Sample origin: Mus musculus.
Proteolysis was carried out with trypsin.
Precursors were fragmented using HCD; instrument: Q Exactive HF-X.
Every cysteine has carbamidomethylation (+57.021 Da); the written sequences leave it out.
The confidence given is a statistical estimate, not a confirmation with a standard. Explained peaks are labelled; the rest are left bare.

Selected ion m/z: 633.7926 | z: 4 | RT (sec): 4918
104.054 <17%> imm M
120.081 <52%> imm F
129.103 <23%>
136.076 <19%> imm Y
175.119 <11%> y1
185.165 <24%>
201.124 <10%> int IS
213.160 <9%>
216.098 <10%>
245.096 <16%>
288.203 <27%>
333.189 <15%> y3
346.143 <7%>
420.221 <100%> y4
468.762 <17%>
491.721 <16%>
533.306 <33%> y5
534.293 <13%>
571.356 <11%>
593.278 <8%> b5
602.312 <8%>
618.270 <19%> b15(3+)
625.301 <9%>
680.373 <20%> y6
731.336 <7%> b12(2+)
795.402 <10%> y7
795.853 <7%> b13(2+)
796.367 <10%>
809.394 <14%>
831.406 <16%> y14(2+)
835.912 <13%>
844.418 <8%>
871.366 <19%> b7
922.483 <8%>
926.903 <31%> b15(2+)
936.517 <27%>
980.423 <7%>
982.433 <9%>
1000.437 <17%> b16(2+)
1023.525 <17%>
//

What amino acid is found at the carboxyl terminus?
That is arginine (R).

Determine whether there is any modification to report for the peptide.
No reportable modification.

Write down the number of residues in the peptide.
21 amino acid residues.

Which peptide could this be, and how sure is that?
KAMDFYDPARHEEFDFISGTR (confidence 0.90)
Likely also present: PM(+15.99)TLGYWDIR/2 at m/z 634.31, with b2 245.10, y2 288.20, b3 346.14, y6 809.39, y7 922.48, b8 980.42, y8 1023.53